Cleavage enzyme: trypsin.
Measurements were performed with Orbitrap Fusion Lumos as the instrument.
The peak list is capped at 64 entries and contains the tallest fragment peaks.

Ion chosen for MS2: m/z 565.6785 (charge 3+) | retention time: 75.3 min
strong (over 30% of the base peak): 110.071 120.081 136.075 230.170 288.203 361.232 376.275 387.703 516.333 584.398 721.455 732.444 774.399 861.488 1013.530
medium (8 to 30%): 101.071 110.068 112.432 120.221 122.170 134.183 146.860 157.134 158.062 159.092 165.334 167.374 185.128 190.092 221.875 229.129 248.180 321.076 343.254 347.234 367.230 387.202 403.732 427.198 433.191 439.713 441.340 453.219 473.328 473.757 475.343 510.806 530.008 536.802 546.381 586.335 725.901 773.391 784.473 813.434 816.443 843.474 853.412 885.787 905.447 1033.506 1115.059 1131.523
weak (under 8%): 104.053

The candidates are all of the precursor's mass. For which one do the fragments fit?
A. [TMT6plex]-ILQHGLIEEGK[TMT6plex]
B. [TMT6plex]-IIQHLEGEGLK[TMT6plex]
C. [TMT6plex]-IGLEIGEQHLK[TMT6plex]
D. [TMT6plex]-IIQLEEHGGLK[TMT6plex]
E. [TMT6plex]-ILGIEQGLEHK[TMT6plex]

It is B, [TMT6plex]-IIQHLEGEGLK[TMT6plex]. For the b and y ions, the match counts are 5 for A, 9 for B, 2 for C, 4 for D and 2 for E.

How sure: confident
Matched peaks: 101.071 [imm(Q)], 110.071 [imm(H)], 230.170 [tag ion], 343.254 [b1], 361.232 [b4++], 376.275 [y1], 510.806 [b7++], 546.381 [y3], 584.398 [b3], 721.455 [b4], 732.444 [y5], 843.474 [y6-H2O], 861.488 [y6]